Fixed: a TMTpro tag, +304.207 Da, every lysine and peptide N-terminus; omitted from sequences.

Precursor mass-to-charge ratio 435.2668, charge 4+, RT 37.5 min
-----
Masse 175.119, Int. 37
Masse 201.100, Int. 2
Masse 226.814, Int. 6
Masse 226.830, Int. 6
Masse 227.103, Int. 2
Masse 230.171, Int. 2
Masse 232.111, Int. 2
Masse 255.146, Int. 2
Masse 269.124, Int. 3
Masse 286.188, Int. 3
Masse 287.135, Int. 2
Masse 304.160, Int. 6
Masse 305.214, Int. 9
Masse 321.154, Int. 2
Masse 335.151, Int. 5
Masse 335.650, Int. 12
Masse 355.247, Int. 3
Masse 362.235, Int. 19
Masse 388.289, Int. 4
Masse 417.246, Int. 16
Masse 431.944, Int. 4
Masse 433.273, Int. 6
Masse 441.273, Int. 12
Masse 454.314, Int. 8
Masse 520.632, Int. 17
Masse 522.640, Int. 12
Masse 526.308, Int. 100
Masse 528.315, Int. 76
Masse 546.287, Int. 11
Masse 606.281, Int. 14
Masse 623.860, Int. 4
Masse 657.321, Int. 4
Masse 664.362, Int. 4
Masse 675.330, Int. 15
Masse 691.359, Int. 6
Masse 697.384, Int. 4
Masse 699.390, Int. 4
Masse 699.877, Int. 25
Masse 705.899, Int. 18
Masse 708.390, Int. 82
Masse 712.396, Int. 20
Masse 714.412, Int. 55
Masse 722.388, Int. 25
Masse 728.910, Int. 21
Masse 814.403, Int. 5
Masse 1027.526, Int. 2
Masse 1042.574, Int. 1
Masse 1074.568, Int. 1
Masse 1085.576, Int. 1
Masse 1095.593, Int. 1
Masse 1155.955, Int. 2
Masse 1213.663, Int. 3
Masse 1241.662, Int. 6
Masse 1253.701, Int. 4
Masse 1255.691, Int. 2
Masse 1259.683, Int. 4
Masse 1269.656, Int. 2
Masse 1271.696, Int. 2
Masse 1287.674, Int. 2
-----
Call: GIKREEIER
How sure: 0.99
Modifications: only the fixed ones | Monoisotopic mass: 1737.0394 Da | Error: -0.8 ppm | Share of listed intensity explained: 21% | Measured neutral mass: 1737.038 Da | Order taken from the database: I2-K3
Interpreted peaks:
175.119 → y1
287.135 → y2-NH3
304.160 → y2
305.214 → tag ion
355.247 → b4^3
362.235 → b1
417.246 → y3
441.273 → b6^3
454.314 → b3^2
546.287 → y4
623.860 → y7-NH3^2
657.321 → y5-H2O
675.330 → y5
814.403 → y6-NH3

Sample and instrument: The protease used was trypsin. The peptides were measured on Orbitrap Fusion Lumos.